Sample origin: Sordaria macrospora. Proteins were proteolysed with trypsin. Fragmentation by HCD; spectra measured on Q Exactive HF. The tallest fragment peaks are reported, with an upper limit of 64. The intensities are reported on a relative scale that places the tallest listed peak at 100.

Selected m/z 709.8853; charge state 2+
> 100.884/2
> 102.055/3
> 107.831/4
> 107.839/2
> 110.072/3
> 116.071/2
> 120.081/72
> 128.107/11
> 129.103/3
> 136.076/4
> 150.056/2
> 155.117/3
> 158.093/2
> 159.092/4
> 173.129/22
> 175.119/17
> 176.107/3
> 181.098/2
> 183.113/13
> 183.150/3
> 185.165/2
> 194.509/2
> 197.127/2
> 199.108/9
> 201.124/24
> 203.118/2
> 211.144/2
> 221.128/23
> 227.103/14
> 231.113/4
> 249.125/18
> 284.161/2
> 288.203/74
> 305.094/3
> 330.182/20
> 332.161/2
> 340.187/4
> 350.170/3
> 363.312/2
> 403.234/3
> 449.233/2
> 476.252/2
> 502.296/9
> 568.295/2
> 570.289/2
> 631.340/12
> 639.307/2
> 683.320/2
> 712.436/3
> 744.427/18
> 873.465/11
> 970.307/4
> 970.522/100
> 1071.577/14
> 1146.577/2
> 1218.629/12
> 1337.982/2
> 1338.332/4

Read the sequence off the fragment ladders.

Neutral mass 1417.756 Da (precursor m/z 709.8853, 2+).

Starting from water plus a proton (19.018), the y series reads from the C-terminus:
y1 175.119: +156.101 = R
y2 288.203: +113.084 = L/I
y3 403.234: +115.031 = D
y4 502.296: +99.062 = V
y5 631.340: +129.044 = E
y6 744.427: +113.087 = L/I
y7 873.465: +129.038 = E
y8 970.522: +97.057 = P
y9 1071.577: +101.055 = T
y10 1218.629: +147.052 = F
End of the y ladder to MH+: 200.13 = a gap that fits L/I + S, or T + V (order open)

Series: b; read from: N-terminus; start: a proton (1.007):
b2 201.124: +200.117 = a gap that fits L/I + S, or T + V (order open)
b4 449.233: +248.109 = a gap that fits F + T (order open)

Sequence with mass gaps: <200.117>FTPELEVDLR. L stands for leucine or isoleucine, which have the same mass.

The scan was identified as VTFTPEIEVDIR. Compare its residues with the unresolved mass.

200.117 Da is VT, whose residues add up to 200.116.
The whole peptide comes to 1417.745 Da, against 1417.756 measured.

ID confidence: 99%
Ions assigned: imm E 102.055 | imm F 120.081 | y1-NH3 158.093 | a2 173.129 | y1 175.119 | int. TP-H2O 181.098 | b2-H2O 183.113 | int. TP 199.108 | b2 201.124 | int. TF-CO 221.128 | int. PE 227.103 | int. TF-H2O 231.113 | int. TF 249.125 | y2 288.203 | b3-H2O 330.182 | int. TFT-H2O 332.161 | int. PEI 340.187 | int. TFT 350.170 | y3 403.234 | b4 449.233 | y4 502.296 | int. PEIEV 568.295 | y5 631.340 | y6 744.427 | y7 873.465 | y8 970.522 | y9 1071.577 | y10 1218.629